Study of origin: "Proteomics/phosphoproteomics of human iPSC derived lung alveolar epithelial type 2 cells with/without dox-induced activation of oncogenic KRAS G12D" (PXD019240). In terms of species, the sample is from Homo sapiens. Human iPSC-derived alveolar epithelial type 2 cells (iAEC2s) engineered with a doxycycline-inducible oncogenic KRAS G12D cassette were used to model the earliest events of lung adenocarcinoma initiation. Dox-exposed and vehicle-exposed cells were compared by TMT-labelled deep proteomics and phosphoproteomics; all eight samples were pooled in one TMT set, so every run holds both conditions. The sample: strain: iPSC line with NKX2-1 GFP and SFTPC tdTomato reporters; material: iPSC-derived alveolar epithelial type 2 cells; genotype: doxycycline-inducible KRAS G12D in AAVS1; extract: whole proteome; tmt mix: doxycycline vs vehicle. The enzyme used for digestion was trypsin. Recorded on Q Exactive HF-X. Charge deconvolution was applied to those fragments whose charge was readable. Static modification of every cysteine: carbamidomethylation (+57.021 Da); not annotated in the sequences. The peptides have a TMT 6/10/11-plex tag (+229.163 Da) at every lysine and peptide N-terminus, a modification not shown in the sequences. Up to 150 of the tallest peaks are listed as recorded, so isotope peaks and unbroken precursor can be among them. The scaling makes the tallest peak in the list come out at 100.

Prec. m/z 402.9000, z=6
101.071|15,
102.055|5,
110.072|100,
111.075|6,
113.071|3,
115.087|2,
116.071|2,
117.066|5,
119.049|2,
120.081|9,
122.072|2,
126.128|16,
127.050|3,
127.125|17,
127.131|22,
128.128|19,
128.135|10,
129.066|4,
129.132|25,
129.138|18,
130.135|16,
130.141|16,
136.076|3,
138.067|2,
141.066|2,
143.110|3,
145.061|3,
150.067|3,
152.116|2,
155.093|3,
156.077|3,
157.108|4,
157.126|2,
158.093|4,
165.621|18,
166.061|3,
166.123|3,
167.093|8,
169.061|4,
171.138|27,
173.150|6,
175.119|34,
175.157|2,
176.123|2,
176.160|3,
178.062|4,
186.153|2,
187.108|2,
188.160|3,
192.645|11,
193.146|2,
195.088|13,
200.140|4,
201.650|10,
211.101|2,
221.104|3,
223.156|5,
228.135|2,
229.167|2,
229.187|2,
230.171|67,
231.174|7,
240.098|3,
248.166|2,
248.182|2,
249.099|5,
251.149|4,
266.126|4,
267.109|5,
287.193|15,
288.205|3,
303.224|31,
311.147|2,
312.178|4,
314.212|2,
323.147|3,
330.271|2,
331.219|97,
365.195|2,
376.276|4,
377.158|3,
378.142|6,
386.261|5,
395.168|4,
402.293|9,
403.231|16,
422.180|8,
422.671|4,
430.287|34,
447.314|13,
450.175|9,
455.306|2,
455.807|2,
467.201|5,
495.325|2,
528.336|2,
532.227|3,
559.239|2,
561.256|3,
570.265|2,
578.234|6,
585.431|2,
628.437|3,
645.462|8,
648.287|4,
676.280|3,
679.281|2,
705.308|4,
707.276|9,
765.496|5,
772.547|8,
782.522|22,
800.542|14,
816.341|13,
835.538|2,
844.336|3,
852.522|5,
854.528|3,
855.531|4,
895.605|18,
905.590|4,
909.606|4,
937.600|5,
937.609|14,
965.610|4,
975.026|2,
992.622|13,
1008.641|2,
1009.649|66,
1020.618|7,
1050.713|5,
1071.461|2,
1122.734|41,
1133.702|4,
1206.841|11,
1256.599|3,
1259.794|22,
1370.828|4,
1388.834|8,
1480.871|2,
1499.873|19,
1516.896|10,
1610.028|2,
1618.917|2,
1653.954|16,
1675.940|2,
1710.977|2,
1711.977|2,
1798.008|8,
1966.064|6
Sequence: TVQGSGHQEHINIHKLR, 99%
Modifications: only the fixed ones
Formula: C99[13C]8H176N32[15N]2O29
Calculated mass: 2411.3552 Da
Error: +0.5 ppm
Matched intensity: 68%
Bonds covered: 15 of 16
Species: Homo sapiens
Precursor neutral mass: 2411.356 Da
Matched peaks:
101.071	immonium Q
102.055	immonium E
110.072	immonium H
111.075	immonium H iso1
117.066	GS-CO internal
126.128	tag reporter
127.050	GS-H2O internal
127.125	tag reporter
127.131	tag reporter
128.128	tag reporter
128.135	tag reporter
129.132	tag reporter
129.138	tag reporter
130.135	tag reporter
130.141	tag reporter
145.061	GS internal
157.108	y1-H2O
158.093	y1-NH3
167.093	GH-CO internal
175.119	y1
176.123	y1 iso1
195.088	GH internal
200.140	VQ-CO internal
223.156	HI-CO internal
228.135	VQ internal
230.171	tag ion
231.174	tag ion iso1
249.099	EH-H2O internal
251.149	HI internal
266.126	HQ internal
267.109	EH internal
288.205	y2
303.224	a1
323.147	GHQ internal
331.219	b1
365.195	HIN internal
377.158	HQE-H2O internal
395.168	HQE internal
430.287	b2
495.325	HK internal
532.227	HQEH internal
628.437	y3-NH3
645.462	y3
765.496	y4-NH3
782.522	y4
895.605	y5
992.622	y6-NH3
1009.649	y6
1122.734	y7
1259.794	y8
1370.828	y9-H2O
1388.834	y9
1499.873	y10-NH3
1516.896	y10
1653.954	y11
1710.977	y12
1711.977	y12 iso1
1798.008	y13
1966.064	y15-NH3